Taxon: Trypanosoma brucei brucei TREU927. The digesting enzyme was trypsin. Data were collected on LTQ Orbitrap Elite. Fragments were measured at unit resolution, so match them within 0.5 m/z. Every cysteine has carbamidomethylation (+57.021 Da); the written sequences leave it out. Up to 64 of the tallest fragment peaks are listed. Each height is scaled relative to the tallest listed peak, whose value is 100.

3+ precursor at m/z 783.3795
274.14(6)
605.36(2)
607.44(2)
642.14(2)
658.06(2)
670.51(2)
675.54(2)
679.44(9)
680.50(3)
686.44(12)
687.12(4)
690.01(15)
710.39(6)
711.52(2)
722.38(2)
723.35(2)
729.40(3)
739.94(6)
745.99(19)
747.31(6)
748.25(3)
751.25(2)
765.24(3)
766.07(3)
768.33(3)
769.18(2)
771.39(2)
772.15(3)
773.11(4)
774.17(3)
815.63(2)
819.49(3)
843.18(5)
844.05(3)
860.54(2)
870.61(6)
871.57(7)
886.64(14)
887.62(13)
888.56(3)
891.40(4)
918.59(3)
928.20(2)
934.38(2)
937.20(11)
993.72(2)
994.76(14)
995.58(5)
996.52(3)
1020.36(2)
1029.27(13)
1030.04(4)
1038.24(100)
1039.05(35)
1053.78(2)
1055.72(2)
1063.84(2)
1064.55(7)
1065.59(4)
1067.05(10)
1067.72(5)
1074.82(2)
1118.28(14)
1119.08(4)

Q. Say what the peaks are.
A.
ion	m/z
y6	819.49
y7	918.59
y8	1055.72
y12++	729.40
y14++	843.18
y15++	886.64
y16++	937.20
y17++	994.76
y18++	1038.24
y19++	1118.28
y19+++	745.99
b2	274.14
b8	891.40
y18-H2O++	1029.27
y18-H2O+++	686.44

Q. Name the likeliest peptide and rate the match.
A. ICSDTSLNTTSLHVEWLSER - firm, 99%

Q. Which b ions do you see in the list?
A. b2 and b8.

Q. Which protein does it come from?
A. 3-hydroxyacyl-CoA dehydrogenase C-terminal domain-containing protein (Tb10.6k15.1930, Q38AB1), residues 232 to 251.